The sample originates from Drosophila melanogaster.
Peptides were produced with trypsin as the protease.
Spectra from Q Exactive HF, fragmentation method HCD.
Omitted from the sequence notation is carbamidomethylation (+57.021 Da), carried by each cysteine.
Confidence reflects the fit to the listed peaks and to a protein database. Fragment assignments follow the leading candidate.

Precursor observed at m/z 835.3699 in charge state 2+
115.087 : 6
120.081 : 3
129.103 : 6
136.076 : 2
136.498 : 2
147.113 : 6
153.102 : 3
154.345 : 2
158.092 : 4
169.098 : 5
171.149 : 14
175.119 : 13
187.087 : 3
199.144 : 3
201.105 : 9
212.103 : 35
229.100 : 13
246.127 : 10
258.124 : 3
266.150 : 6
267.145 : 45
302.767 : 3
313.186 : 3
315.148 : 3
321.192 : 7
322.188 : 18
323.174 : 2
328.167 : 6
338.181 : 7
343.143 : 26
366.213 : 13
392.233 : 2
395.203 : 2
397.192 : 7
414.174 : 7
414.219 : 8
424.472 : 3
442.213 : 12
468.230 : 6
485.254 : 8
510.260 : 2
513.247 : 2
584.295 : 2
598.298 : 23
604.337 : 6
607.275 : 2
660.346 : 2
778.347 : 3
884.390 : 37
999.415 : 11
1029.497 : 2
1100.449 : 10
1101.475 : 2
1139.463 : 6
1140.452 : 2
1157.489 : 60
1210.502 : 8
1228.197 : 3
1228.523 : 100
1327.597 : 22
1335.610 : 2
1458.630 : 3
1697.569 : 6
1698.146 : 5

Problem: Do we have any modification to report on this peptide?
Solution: No, none.

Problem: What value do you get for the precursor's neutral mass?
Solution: 1668.725 Da; that is (m/z − 1.00728) times 2.

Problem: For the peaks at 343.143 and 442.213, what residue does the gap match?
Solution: That is a gap of 99.070, so it matches valine (V) (residue mass 99.068).

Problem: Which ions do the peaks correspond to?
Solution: y_1 at 175.119; y_2 at 322.188; y_4 at 598.298; y_7 at 884.390; y_8 at 999.415; y_10 at 1157.489; y_11 at 1228.523; y_12 at 1327.597; y_13 at 1458.630; y_14^2 at 778.347; b_3 at 212.103; b_4 at 343.143; b_5 at 442.213; b_6 at 513.247; y_1-17 at 158.092; y_10-18 at 1139.463; y_10-17 at 1140.452; y_11-18 at 1210.502; a_4 at 315.148; a_5 at 414.219; a_6 at 485.254; int PM-28 at 201.105; int PM at 229.100; int PMV at 328.167; Imm-F at 120.081

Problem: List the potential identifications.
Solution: GGPMVAGTDGNDFEFR (99%)

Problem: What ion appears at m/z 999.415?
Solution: The peak at m/z 999.415 belongs to y_8, i.e. the last 8 residues (DGNDFEFR), charge 1+.

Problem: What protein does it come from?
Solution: Protein jagunal (jagn, Q7K1V5), residues 5 to 20.

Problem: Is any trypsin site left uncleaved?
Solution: Zero missed sites.

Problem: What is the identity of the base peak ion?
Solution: You are looking at y_11 at m/z 1228.523, which corresponds to the last 11 residues (AGTDGNDFEFR), charge 1+.